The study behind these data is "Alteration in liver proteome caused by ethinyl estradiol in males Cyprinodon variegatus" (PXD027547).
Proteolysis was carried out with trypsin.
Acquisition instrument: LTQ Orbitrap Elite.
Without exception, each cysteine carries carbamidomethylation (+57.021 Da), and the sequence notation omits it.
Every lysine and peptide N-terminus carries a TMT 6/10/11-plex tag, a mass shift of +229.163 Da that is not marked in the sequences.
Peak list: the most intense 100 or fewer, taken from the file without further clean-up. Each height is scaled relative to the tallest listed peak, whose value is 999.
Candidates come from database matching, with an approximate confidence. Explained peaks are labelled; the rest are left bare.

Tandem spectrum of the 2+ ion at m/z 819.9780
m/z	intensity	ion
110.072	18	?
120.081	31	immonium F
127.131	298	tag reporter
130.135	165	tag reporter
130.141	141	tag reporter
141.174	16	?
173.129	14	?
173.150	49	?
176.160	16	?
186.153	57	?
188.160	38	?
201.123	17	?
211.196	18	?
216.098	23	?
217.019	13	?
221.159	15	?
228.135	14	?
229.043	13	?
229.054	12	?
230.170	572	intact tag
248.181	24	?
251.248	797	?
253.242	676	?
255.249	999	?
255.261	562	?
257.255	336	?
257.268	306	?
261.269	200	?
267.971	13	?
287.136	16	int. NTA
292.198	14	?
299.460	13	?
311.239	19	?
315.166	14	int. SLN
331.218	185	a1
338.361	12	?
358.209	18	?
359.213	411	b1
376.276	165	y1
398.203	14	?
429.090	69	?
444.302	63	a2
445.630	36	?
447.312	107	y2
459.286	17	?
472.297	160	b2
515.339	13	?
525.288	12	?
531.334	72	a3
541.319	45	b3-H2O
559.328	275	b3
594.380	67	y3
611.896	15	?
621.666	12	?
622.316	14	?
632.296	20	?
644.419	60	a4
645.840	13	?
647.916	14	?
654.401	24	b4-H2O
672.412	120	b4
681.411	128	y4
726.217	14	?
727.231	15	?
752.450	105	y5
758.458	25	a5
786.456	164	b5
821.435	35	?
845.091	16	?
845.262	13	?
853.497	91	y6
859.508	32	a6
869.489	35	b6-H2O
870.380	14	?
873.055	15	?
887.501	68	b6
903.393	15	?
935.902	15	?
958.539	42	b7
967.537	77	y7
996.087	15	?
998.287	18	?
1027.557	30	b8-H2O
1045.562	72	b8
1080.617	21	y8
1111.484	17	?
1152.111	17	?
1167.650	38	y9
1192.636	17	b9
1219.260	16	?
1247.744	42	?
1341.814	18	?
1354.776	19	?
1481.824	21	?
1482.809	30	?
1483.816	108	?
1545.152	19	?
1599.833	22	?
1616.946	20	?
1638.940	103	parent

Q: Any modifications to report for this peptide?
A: No.

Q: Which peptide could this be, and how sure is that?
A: ELSLNTASFAK (99%)

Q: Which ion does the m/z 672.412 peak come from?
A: m/z: 672.412 | Ion: b4 | Description: the first 4 residues (ELSL), charge 1+

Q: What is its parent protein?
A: Sorting nexin-1 (A0A3Q2CTD2), residues 556 to 566.

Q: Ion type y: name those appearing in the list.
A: y1, y2, y3, y4, y5, y6, y7, y8 and y9.